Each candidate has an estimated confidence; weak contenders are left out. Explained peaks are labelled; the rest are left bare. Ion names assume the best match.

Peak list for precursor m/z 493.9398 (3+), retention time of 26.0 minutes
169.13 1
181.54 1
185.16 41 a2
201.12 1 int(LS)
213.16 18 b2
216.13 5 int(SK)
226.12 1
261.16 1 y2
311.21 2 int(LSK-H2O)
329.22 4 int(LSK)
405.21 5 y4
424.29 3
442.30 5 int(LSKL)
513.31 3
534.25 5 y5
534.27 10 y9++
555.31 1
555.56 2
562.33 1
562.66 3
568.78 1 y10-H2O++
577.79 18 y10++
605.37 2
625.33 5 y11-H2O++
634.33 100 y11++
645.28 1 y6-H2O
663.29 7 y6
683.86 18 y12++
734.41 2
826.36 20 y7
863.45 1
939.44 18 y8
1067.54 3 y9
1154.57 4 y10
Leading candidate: LVLSKLYEEGSNK 0.99
Elemental formula: C66H110N16O22
Calculated monoisotopic mass: 1478.7981 Da
Share of listed intensity explained: 93%
Cleavages seen: 10 of 12
Source protein: Proteasome subunit alpha type-3 (PSMA3, P25788)
Location: 53-65
Protein's organism: Homo sapiens
Measured neutral mass: 1478.798 Da
Order not shown by the fragments: G10-S11, N12-K13

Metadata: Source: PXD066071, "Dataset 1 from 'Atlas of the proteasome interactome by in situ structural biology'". Sample species: Homo sapiens. In situ photo-crosslinking (SDA, UV) of HCT116 cells with a tagged proteasome subunit, followed by pull-down and crosslinking mass spectrometry to map proteasome interactions. These runs are size-exclusion fractions of enriched crosslinked peptides from the 26S proteasome, measured with a BoxCar method. The sample: treatment: in situ SDA crosslinking with UV; fraction: SEC fraction 8. Peptides were produced with trypsin as the protease. The spectra were recorded on Orbitrap Eclipse.